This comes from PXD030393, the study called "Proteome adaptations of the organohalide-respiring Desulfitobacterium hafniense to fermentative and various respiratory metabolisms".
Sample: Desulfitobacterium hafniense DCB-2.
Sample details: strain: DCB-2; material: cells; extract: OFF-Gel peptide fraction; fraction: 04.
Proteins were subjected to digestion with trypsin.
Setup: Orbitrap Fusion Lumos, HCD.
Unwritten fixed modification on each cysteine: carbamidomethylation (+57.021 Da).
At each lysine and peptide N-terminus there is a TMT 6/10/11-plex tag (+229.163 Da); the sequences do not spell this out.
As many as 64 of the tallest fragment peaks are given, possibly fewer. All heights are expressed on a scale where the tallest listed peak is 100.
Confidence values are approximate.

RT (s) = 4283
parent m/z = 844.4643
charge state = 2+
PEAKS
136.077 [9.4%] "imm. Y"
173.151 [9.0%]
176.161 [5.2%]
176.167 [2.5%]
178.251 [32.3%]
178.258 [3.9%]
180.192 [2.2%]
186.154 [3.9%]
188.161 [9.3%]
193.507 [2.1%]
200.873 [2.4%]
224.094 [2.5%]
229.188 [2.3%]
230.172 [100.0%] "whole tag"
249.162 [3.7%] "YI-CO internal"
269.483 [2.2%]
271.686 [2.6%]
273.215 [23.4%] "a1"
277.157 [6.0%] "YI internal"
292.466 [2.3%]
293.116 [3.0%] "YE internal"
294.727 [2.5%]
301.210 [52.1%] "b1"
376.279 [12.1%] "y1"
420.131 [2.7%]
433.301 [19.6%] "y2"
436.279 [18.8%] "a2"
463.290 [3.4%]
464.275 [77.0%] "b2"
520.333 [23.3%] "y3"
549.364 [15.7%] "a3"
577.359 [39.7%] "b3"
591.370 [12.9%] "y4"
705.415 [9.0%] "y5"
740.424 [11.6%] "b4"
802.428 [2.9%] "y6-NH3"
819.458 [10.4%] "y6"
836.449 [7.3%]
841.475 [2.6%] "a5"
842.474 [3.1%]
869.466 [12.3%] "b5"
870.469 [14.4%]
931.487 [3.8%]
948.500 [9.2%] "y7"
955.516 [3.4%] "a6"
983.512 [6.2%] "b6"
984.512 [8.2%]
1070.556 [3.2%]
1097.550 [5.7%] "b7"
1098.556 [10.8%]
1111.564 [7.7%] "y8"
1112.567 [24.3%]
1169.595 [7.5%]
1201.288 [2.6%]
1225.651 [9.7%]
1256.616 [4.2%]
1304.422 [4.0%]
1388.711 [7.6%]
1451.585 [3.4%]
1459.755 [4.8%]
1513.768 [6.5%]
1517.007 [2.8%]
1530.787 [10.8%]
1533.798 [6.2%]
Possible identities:
1. AYIYENNASGK - 0.99
Formula: C70[13C]8H120N16[15N]2O23; Error: +9.3 ppm; Matched intensity: 68%; Cleavages seen: 10 of 10; Source protein: Elongation factor G (Dhaf_2972, B8FYS2); Residues: 183-193; Stretches of unproven order: none